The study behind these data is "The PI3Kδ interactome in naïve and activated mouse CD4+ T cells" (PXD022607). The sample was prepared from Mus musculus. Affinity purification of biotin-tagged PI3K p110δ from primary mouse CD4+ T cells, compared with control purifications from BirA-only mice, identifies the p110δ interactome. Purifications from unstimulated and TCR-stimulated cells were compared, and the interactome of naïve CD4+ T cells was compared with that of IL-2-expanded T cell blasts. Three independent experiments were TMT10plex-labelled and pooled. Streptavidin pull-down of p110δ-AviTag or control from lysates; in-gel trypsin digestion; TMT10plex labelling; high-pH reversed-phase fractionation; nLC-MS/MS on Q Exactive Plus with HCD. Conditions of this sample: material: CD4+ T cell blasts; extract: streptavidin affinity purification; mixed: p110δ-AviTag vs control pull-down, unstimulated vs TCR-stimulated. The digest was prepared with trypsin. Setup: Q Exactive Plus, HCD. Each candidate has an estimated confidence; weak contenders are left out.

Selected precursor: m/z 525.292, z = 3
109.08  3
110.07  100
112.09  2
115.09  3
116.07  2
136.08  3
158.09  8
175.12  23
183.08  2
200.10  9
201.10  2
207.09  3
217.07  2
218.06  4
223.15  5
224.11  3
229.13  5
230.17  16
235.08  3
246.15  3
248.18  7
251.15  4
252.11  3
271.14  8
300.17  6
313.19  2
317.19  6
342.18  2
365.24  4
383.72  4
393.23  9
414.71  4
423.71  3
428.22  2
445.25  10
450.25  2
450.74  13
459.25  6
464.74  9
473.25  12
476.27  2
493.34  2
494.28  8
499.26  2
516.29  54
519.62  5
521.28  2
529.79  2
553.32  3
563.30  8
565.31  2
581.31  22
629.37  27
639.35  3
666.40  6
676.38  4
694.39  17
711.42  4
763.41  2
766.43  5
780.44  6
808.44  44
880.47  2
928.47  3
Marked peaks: 175.12 is y1, 246.15 is y2, 317.19 is y3, 445.25 is y4, 516.29 is y5, 629.37 is y6, 766.43 is y7, 383.72 is y7++, 880.47 is y8, 393.23 is b1, 494.28 is b2, 581.31 is b3, 694.39 is b4, 808.44 is b5, 473.25 is b6++, 529.79 is b7++, 565.31 is b8++, 158.09 is y1-NH3, 229.13 is y2-NH3, 300.17 is y3-NH3, 428.22 is y4-NH3, 499.26 is y5-NH3, 476.27 is b2-H2O, 563.30 is b3-H2O, 676.38 is b4-H2O, 928.47 is b6-NH3, 464.74 is b6-NH3++, 521.28 is b7-NH3++, 365.24 is a1, 553.32 is a3, 666.40 is a4, 780.44 is a5, 519.62 is precursor-NH3+++, 200.10 is internal-AQ, 223.15 is internal-HL-CO, 224.11 is internal-NH-CO, 251.15 is internal-HL, 252.11 is internal-NH, 271.14 is internal-AQA, 313.19 is internal-LAQ, 342.18 is internal-AQAA, 110.07 is imm(H), 112.09 is imm(R-NH3), 136.08 is imm(Y), 230.17 is cleaved tag
Proposed peptides: {"(+229.16)-YTSLNHLAQAAR": "99%"}
PTMs: a TMT 6/10/11-plex tag on the N-terminus
Formula: C66[13C]4H113N20[15N]O20
Measured neutral mass: 1572.854 Da
Residues the ladder does not order: none